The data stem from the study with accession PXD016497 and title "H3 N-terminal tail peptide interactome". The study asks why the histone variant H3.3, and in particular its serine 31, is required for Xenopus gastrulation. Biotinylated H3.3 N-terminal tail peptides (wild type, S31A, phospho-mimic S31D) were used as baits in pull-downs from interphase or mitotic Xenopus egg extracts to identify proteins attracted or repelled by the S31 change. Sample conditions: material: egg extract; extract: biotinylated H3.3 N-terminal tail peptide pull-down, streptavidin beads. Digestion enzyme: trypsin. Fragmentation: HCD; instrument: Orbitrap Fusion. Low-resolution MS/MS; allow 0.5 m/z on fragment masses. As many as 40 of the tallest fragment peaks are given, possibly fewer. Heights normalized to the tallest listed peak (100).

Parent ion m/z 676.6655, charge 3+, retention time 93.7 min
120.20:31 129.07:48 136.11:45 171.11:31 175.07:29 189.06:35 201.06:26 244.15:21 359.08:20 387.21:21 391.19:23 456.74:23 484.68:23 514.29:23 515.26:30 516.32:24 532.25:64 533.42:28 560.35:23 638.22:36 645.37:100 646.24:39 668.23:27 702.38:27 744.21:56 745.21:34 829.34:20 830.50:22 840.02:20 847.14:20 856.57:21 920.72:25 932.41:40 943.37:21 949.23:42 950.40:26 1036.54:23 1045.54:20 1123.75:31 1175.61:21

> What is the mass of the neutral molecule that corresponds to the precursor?
The value is 2026.975 Da, the product of (m/z − 1.00728) and 3.

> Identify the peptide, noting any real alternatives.
MGFNEFKELGMVINGWR - very high, 99%

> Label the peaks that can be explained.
{"645.37": "y5", "532.25": "y4", "744.21": "y6", "949.23": "y16²⁺", "932.41": "y8", "646.24": "y5+i", "189.06": "b2", "745.21": "y6+i", "171.11": "b2-H2O", "120.20": "imm F", "175.07": "y1", "533.42": "y4+i", "920.72": "y15²⁺", "514.29": "y4-H2O or y9-H2O²⁺", "847.14": "y14²⁺", "1045.54": "y9"}

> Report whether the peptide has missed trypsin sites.
After K7; 1 in total.

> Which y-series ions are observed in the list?
y1, y4, y5, y6, y8, y9, y14, y15 and y16.

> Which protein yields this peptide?
EF-hand domain-containing protein (XELAEV_18032951mg, A0A974CIN3), residues 172 to 188 (other genes whose proteins hold it: 1).